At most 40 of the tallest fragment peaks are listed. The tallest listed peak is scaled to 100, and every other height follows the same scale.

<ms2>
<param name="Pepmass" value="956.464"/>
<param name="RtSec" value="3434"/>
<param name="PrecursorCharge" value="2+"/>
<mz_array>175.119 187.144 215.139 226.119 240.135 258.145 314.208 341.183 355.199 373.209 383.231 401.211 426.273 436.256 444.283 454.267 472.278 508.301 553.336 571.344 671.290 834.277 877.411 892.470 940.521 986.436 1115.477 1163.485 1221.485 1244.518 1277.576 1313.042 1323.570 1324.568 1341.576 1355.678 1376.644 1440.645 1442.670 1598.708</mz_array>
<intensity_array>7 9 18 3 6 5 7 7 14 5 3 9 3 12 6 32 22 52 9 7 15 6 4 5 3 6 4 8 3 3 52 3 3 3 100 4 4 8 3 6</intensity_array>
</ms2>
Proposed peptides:
1. TLVSAVPEESEM[+15.9949]DPHVR (0.99)
Mods: oxidation on M12
Theoretical neutral mass: 1910.9044 Da
Matched intensity: 84%
Source protein: Dedicator of cytokinesis protein 7 (DOCK7, Q96N67)
Position in protein: 98-114
Protein's organism: Homo sapiens
Measured neutral mass: 1910.913 Da
Residues the ladder does not order: T1-L2, S4-A5, S10-D13, P14-V16
Annotated peaks: 1341.576 y11, 1277.576 y11-CH4SO, 508.301 y4, 454.267 b5-H2O, 472.278 b5, 215.139 b2, 671.290 y11 2+, 355.199 internal SAVP, 187.144 a2, 553.336 b6-H2O, 1440.645 y12, 314.208 b3, 571.344 b6, 175.119 y1, 1598.708 y14, 444.283 a5, 986.436 y8, 240.135 internal VSA-H2O, 258.145 internal VSA, 1115.477 y9, 1376.644 y12-CH4SO, 1324.568 y11-H2O isotope, 1323.570 y11-H2O, 1244.518 y10, 383.231 b4-H2O

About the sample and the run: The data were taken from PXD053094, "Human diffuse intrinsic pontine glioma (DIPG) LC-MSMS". Organism(s): Homo sapiens. Experimental condition: material: anti-Flag immunoprecipitate from whole-cell lysate; extract: Flag affinity pull-down, SDS-PAGE gel bands. The peptides come from proteins digested with trypsin. Note that the data were acquired on Q Exactive HF with HCD fragmentation.